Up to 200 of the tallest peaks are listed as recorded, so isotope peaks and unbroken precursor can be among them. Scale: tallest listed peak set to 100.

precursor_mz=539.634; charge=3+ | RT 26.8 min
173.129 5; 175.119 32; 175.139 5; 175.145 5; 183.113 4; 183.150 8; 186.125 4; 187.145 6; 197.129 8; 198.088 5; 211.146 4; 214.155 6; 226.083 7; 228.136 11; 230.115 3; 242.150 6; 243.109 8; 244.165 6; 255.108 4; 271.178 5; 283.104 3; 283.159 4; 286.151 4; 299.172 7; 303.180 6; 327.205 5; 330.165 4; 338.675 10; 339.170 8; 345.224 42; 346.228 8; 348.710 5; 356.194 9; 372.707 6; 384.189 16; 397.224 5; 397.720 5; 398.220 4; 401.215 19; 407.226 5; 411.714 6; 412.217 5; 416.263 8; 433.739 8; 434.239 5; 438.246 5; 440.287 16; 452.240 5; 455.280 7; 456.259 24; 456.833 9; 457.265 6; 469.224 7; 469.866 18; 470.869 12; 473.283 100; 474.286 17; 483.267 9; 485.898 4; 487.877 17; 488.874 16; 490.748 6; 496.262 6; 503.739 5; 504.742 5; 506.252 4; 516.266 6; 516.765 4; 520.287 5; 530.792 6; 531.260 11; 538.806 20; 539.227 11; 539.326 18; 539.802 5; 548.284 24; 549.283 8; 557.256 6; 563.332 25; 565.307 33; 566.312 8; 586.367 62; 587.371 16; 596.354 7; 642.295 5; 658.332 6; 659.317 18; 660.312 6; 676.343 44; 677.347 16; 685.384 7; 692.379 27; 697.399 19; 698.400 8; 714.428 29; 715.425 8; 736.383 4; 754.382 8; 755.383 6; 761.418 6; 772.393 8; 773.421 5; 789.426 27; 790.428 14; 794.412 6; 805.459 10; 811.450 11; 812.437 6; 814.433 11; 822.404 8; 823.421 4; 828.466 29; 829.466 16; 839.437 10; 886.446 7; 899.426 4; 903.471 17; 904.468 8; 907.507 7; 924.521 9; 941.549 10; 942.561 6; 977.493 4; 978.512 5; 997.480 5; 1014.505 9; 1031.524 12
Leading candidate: KGTNFQLNQLQGLR [99%]
Chemical formula: C70H117N23O21
Calculated mass: 1615.8794 Da
Matched intensity: 57%
Bond coverage: 10 of 13
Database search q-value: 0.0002
Neutral mass: 1615.880 Da
Order not shown by the fragments: K1-G2, T3-N4, G12-L13
Peaks accounted for:
y1 175.119
b2 186.125
int. QL-CO 214.155
int. LN 228.136
int. QL 242.150
int. NQ 243.109
y2-NH3 271.178
int. LQG 299.172
b6-NH3^2+ 330.165
b6^2+ 338.675
y3 345.224
y3 isotope 346.228
int. QLN 356.194
b4-NH3 384.189
b4 401.215
b8^2+ 452.240
y4-NH3 456.259
y4-NH3 isotope 457.265
y4 473.283
y4 isotope 474.286
b9^2+ 516.266
b9^2+ isotope 516.765
a5 520.287
b5-NH3 531.260
b5 548.284
b5 isotope 549.283
y5 586.367
y5 isotope 587.371
b6-H2O 658.332
b6-NH3 659.317
b6 676.343
b6 isotope 677.347
y6-NH3 697.399
y6-NH3 isotope 698.400
y6 714.428
y6 isotope 715.425
y13-NH3^2+ 736.383
b7-NH3 772.393
b7 789.426
b7 isotope 790.428
y7-NH3 811.450
y7 828.466
y7 isotope 829.466
b8-NH3 886.446
b8 903.471
b8 isotope 904.468
y8-NH3 924.521
y8 941.549
b9-NH3 1014.505
b9 1031.524
Probable second peptide in the scan: KLVSQEEIEFIQR, charge 3, m/z 540.30; its peaks: y2 303.180, y3 416.263, y4 563.332, b6 685.384, y6 805.459, b7 814.433

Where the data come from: Derived from Mustela nigripes. The sample: material: semen (pooled by diet group); method: C18 nanoLC 60 min, Orbitrap Exploris 480, data-dependent acquisition. Protein cleavage by trypsin.